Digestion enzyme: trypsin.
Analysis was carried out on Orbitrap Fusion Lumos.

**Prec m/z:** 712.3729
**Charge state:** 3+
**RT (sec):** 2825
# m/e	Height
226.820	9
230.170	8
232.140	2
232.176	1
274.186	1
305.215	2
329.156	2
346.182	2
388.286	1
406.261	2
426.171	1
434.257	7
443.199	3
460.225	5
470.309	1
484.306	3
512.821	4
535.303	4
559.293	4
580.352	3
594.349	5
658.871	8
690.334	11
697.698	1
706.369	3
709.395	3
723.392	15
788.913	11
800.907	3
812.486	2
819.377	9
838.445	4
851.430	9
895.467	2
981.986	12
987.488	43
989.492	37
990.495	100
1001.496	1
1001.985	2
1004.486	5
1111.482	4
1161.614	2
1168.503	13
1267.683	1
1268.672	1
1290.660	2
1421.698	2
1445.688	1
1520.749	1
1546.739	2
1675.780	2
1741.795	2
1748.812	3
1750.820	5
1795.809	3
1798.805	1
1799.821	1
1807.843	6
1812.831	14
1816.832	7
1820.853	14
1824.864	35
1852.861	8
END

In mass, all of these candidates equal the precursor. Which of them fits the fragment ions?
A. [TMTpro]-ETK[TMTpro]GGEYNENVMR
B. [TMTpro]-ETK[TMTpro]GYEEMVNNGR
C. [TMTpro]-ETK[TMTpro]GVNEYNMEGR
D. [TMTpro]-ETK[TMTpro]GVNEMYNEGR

Option: B; peptide: [TMTpro]-ETK[TMTpro]GYEEMVNNGR. Ion types: b and y; matched: 8 for A, 20 for B, 9 for C and 9 for D.

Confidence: 0.99
Matched peaks: 232.140 = y2, 346.182 = y3, 460.225 = y4, 559.293 = y5, 690.334 = y6, 819.377 = y7, 1111.482 = y9, 1168.503 = y10, 800.907 = y11++, 851.430 = y12++, 434.257 = b1, 535.303 = b2, 484.306 = b3++, 512.821 = b4++, 594.349 = b5++, 658.871 = b6++, 723.392 = b7++, 788.913 = b8++, 838.445 = b9++, 895.467 = b10++, 329.156 = y3-NH3, 443.199 = y4-NH3, 406.261 = a1, 706.369 = precursor-H2O+++, 305.215 = intact tag